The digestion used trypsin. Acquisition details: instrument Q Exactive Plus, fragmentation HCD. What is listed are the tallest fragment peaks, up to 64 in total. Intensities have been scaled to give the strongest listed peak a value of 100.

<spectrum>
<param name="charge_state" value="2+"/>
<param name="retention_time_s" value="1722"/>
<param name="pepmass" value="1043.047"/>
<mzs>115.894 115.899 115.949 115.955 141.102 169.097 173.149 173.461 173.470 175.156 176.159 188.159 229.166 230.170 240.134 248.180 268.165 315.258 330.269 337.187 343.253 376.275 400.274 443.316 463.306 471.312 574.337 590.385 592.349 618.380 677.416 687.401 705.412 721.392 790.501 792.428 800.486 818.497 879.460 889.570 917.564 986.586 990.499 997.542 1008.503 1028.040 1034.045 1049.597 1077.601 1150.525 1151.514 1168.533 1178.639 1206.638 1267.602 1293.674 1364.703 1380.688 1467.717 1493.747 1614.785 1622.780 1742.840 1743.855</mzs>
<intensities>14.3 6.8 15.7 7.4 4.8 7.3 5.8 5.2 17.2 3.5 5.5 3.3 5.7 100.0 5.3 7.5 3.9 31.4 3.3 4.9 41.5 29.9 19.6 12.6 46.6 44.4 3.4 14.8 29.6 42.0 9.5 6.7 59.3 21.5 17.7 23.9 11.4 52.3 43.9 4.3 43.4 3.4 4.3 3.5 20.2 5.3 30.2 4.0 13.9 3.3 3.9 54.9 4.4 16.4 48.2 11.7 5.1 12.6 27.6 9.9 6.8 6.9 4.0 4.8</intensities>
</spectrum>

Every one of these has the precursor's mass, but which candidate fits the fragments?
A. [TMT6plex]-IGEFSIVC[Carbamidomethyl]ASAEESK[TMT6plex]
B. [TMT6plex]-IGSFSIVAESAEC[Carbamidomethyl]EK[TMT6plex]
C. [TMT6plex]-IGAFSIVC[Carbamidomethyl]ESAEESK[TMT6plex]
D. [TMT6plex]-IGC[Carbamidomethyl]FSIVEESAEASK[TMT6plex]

Answer: C

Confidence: 99%
Marked peaks:
y1: 376.275
y2: 463.306
y3: 592.349
y4: 721.392
y5: 792.428
y6: 879.460
y7: 1008.503
y8: 1168.533
y9: 1267.602
y10: 1380.688
y11: 1467.717
y12: 1614.785
y14: 1742.840
b1: 343.253
b2: 400.274
b3: 471.312
b4: 618.380
b5: 705.412
b6: 818.497
b7: 917.564
b8: 1077.601
b9: 1206.638
b10: 1293.674
b11: 1364.703
b12: 1493.747
b13: 1622.780
y3-H2O: 574.337
y7-H2O: 990.499
y8-H2O: 1150.525
y8-NH3: 1151.514
b5-H2O: 687.401
b6-H2O: 800.486
a1: 315.258
a3: 443.316
a4: 590.385
a5: 677.416
a6: 790.501
a7: 889.570
a8: 1049.597
a9: 1178.639
prec-H2O^2: 1034.045
tag ion: 230.170
y14 iso1: 1743.855